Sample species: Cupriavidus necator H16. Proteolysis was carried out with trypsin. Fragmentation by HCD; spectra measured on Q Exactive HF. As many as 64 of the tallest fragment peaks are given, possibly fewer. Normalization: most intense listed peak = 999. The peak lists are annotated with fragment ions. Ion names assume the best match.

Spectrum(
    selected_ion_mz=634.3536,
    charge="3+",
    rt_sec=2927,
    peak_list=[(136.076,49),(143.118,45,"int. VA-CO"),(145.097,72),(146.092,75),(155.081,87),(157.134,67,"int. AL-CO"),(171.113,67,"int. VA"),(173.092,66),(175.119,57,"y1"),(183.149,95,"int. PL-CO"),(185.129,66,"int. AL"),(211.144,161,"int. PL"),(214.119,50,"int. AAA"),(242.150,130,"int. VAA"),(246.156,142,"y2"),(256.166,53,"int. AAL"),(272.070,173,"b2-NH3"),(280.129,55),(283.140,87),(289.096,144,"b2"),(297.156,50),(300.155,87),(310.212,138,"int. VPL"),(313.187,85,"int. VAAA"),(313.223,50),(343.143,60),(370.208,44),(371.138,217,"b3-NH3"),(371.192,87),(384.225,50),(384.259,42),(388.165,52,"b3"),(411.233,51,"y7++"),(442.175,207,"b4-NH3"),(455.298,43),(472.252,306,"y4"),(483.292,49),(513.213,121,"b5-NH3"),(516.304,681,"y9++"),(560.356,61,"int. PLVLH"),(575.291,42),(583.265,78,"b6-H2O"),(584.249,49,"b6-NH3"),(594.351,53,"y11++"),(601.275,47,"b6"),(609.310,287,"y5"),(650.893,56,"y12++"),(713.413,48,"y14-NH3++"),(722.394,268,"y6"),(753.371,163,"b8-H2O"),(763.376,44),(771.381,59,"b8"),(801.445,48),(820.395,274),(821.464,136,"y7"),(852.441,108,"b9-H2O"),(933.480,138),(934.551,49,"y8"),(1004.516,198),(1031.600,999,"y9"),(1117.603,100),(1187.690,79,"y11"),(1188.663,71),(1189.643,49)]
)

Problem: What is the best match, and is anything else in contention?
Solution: QC(cam)VAAALGVPLVLHPEAR
P(correct): 0.99

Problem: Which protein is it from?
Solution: Competence/damage-inducible protein A (H16_A2337, Q0K988), residues 79 to 96.

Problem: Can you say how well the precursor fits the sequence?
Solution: From the calculated m/z, 634.3524, an error of +1.9 ppm follows.

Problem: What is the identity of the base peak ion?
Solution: m/z 1031.600 corresponds to y9, i.e. the last 9 residues (PLVLHPEAR), charge 1+.